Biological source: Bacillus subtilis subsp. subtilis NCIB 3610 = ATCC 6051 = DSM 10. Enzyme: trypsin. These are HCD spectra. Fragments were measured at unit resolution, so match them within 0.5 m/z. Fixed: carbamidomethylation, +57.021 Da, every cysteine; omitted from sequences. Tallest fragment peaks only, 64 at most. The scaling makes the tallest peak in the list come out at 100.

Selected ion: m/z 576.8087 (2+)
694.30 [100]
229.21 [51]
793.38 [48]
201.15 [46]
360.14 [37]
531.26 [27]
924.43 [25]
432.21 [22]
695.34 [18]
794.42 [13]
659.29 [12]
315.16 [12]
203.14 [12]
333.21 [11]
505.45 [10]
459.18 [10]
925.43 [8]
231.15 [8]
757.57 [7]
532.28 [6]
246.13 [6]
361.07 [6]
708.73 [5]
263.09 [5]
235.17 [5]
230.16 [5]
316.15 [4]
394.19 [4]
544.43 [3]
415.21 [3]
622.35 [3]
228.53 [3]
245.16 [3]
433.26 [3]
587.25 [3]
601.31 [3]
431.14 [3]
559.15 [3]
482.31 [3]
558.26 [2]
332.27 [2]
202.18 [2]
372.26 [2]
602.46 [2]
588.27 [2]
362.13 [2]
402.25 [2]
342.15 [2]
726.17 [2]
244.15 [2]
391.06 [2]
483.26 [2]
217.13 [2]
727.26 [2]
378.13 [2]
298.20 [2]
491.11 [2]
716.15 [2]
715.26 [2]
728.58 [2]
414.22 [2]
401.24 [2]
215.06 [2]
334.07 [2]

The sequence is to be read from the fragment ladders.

Charge 2+ and m/z 576.8087 put the neutral mass of the precursor at 1151.603 Da.

y ladder from the C-terminus, baseline water + proton = 19.018:
y2 246.13: +227.11 = a gap (could be A + R, or K/Q + V, or L/I + N, in either order)
y3 333.21: +87.08 = S
y4 432.21: +99.00 = V
y5 531.26: +99.05 = V
y6 694.30: +163.04 = Y
y7 793.38: +99.08 = V
y8 924.43: +131.05 = M
What is left from the last y ion to MH+: 228.18 = a gap (could be D + L/I, or E + V, or M + P, or N + N, in either order)

b ladder (N-terminus first), start = proton (1.007):
b2 229.21: +228.20 = a gap (could be D + L/I, or E + V, or M + P, or N + N, in either order)
b3 360.14: +130.93 = M
b4 459.18: +99.04 = V
b5 622.35: +163.17 = Y

These steps get as far as <gap 228.20>MVYVVS<gap 227.11>, leaving the gaps open.

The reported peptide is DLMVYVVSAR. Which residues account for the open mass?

DL weighs 228.111, for the gap of 228.20.
AR weighs 227.138, for the gap of 227.11.
The whole peptide comes to 1151.601 Da, against 1151.603 measured.

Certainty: almost certain, 99%
Peak annotations: a2 201.15, b2 229.21, y2 246.13, y3-H2O 315.16, a3 332.27, y3 333.21, b3 360.14, b3 isotope 361.07, y4-NH3 415.21, a4 431.14, y4 432.21, y4 isotope 433.26, b4 459.18, y5 531.26, y5 isotope 532.28, b5 622.35, y6 694.30, y6 isotope 695.34, y7 793.38, y7 isotope 794.42, y8 924.43, y8 isotope 925.43